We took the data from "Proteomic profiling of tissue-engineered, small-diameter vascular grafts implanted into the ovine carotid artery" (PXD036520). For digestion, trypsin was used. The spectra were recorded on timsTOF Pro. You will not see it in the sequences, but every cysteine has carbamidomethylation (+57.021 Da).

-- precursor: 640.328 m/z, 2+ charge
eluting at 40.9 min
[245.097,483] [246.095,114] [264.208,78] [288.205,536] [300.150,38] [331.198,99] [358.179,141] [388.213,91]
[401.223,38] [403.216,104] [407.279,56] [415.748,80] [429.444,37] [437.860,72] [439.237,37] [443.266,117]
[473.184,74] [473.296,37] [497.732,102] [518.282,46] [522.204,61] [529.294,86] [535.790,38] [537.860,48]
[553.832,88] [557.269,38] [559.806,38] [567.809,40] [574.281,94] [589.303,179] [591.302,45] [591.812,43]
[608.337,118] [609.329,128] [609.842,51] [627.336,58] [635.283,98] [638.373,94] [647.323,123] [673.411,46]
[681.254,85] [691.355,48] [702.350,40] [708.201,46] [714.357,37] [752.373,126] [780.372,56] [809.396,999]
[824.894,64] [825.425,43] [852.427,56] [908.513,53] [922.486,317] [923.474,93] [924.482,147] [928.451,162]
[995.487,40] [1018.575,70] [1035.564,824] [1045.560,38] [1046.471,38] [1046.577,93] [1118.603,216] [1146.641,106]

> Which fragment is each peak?
245.097: b2
288.205: y2
358.179: b3
518.282: y8 2+
559.806: y9-CH4SO 2+
589.303: y4
591.812: y9 2+
691.355: b6
752.373: y5
809.396: y6
922.486: y7
1035.564: y8
1118.603: y9-CH4SO

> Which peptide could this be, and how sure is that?
1) PM[+15.9949]ILGYWDIR	0.99

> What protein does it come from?
Uncharacterized protein (LOC114116333, A0AC11B8Z4), residues 2 to 11 (other genes whose proteins hold it: 3).

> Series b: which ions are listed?
b2, b3 and b6.

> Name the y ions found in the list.
y2, y4, y5, y6, y7, y8 and y9.

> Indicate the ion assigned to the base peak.
The peak at m/z 809.396 is y6: the last 6 residues (GYWDIR), charge 1+.